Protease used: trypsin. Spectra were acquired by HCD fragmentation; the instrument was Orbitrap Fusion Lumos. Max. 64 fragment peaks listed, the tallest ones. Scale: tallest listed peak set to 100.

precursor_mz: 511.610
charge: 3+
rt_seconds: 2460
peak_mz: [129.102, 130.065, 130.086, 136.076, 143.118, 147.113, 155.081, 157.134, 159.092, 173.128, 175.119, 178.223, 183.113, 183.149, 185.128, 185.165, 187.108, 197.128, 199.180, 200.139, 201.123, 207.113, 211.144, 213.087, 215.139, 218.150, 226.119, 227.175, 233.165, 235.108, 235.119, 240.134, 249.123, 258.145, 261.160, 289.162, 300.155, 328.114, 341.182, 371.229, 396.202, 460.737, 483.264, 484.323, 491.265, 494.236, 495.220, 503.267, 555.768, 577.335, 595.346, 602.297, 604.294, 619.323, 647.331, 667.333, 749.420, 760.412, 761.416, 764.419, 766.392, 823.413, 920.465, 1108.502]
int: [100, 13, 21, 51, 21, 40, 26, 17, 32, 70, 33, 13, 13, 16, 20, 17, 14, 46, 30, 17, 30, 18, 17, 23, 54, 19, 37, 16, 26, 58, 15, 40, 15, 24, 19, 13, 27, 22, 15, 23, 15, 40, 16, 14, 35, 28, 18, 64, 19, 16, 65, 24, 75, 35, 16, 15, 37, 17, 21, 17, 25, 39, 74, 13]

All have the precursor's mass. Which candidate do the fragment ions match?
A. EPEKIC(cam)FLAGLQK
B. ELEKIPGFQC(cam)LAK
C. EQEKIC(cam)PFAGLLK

(B)
A count of matched b and y ions gives 1 for A, 8 for B and 1 for C.

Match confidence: 99%
Fragment matches: y1-H2O 129.102; y1-NH3 130.086; y1 147.113; y2-H2O 200.139; y2-NH3 201.123; a2 215.139; y2 218.150; int LEK 371.229; y8²⁺ 460.737; y4 491.265; b5-H2O 595.346; y5-NH3 602.297; y5 619.323; b7-H2O 749.420; y6 766.392; y7 823.413; y8 920.465